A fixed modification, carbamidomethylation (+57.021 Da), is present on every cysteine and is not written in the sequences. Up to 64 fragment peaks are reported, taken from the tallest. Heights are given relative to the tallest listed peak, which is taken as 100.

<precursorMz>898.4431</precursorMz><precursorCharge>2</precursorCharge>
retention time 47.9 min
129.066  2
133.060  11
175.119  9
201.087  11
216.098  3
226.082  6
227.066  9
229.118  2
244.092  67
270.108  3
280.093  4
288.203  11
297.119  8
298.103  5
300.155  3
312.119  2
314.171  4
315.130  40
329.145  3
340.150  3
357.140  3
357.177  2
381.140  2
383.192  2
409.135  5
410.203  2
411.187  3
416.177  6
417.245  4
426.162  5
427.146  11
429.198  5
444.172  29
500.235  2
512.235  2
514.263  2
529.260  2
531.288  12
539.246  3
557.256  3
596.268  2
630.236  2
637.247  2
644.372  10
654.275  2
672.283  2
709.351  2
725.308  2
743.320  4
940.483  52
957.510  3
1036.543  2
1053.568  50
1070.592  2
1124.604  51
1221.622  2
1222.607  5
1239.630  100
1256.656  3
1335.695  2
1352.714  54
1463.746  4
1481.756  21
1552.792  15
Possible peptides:
1. DQAEIDALN[Ammonia-loss]AQINELR [uncertain]
2. DQAEIDALNAQ[Ammonia-loss]INELR [outside chance]
The doubt is over which residue is modified.
Peak identities (top candidate): 175.119 -> y_1+, 288.203 -> y_2+, 417.245 -> y_3+, 531.288 -> y_4+, 644.372 -> y_5+, 940.483 -> y_8+, 1053.568 -> y_9+, 1124.604 -> y_10+, 1239.630 -> y_11+, 1352.714 -> y_12+, 1481.756 -> y_13+, 1552.792 -> y_14+, 244.092 -> b_2+, 315.130 -> b_3+, 444.172 -> b_4+, 557.256 -> b_5+, 672.283 -> b_6+, 743.320 -> b_7+, 514.263 -> y_4-NH3+, 1036.543 -> y_9-NH3+, 1221.622 -> y_11-H2O+, 1222.607 -> y_11-NH3+, 1335.695 -> y_12-NH3+, 1463.746 -> y_13-H2O+, 226.082 -> b_2-H2O+, 227.066 -> b_2-NH3+, 297.119 -> b_3-H2O+, 298.103 -> b_3-NH3+, 426.162 -> b_4-H2O+, 427.146 -> b_4-NH3+, 539.246 -> b_5-H2O+, 654.275 -> b_6-H2O+, 725.308 -> b_7-H2O+, 216.098 -> a_2+, 416.177 -> a_4+, 529.260 -> a_5+, 201.087 -> AE internal, 229.118 -> ID internal, 300.155 -> IDA internal, 314.171 -> AEI internal, 329.145 -> QAE internal, 357.177 -> INE internal, 410.203 -> LN[Ammonia-loss]AQ internal, 429.198 -> AEID internal

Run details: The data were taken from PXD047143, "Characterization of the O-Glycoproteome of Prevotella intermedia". The analysed material came from Prevotella intermedia ATCC 25611 = DSM 20706. The proteins underwent trypsin digestion. The spectra were recorded on Orbitrap Fusion Lumos.